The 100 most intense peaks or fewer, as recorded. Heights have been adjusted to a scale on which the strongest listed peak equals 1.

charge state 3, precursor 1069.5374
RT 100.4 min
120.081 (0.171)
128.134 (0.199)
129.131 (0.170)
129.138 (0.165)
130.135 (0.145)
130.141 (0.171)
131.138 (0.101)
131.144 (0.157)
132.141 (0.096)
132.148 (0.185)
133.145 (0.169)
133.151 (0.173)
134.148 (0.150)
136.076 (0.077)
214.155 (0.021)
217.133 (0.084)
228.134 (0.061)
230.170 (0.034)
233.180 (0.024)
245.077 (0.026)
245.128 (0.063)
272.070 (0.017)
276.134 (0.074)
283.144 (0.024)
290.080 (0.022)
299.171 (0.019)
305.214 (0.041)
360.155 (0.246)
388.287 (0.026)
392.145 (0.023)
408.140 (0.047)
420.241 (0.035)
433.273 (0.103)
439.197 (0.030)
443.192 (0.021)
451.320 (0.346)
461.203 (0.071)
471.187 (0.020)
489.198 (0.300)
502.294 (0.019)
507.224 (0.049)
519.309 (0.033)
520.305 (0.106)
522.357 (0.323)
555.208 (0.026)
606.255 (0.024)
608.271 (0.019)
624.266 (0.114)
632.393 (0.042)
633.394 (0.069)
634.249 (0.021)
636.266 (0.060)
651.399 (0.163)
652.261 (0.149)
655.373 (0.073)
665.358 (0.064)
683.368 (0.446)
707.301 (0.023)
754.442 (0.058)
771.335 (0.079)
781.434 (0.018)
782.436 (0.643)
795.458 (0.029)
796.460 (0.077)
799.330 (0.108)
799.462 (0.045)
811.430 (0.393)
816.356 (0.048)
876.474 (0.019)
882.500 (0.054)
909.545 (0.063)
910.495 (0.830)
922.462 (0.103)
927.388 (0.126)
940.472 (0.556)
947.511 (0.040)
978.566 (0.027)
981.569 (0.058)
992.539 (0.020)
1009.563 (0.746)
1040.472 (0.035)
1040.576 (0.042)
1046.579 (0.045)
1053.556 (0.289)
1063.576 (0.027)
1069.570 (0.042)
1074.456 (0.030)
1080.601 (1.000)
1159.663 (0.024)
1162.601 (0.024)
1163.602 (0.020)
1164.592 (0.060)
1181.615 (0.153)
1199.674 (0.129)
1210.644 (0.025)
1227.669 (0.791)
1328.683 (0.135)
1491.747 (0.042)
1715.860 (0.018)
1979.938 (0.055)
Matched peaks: 451.32: y1 +K[TMTpro], 522.36: y2 +A, 651.40: y3 +E, 811.43: y4 +C[Carbamidomethyl], 940.47: y5 +E, 1053.56: y6 +I, 1181.62: y7 +Q, 1328.68: y8 +F, 1491.75: y9 +Y, 1979.94: y13, 433.27: b1 +[TMTpro]-Q, 520.31: b2 +S, 683.37: b3 +Y, 782.44: b4 +V, 910.50: b5 +Q, 1009.56: b6 +V, 1080.60: b7 +A, 1227.67: b8 +F, 1715.86: b12, 633.39: y3-H2O, 922.46: y5-H2O, 1164.59: y7-NH3, 502.29: b2-H2O, 665.36: b3-H2O, 992.54: b6-NH3, 1063.58: b7-NH3, 1210.64: b8-NH3, 655.37: a3, 754.44: a4, 882.50: a5, 981.57: a6, 1199.67: a8, 217.13: internal-FP-CO, 228.13: internal-VQ, 245.08: internal-DE, 245.13: internal-FP, 272.07: internal-EC[Carbamidomethyl]-H2O, 276.13: internal-FQ, 290.08: internal-EC[Carbamidomethyl], 299.17: internal-QVA, 360.16: internal-PFD, 392.15: internal-FDE, 408.14: internal-DEY, 439.20: internal-YFQ, 489.20: internal-PFDE, 507.22: internal-FPFD, 555.21: internal-FDEY, 652.26: internal-PFDEY, 799.33: internal-PFDEYF, 120.08: Imm-F, 136.08: Imm-Y, 305.21: tag ion, 128.13: reporter, 129.13: reporter, 129.14: reporter, 130.14: reporter, 130.14: reporter, 131.14: reporter, 131.14: reporter, 132.14: reporter, 132.15: reporter, 133.15: reporter, 133.15: reporter, 134.15: reporter
Best match: [TMTpro]-QSYVQVAFPFDEYFQIEC[Carbamidomethyl]EAK[TMTpro] 99%
Formula: C136[13C]14H218N28[15N]4O43S; Theoretical neutral mass: 3205.5927 Da; Precursor mass error: -0.7 ppm; Bond coverage: 17 of 20; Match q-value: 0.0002; Precursor neutral mass: 3205.590 Da; Order not shown by the fragments: P9-E12

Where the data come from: The sample was sourced from Rattus norvegicus. Experimental condition: material: hippocampus; time: aged (70 weeks old at start); tmt mix: ethanol gavage and water gavage rats; fraction: 4. The protease used was trypsin. Spectrometer: Q Exactive HF.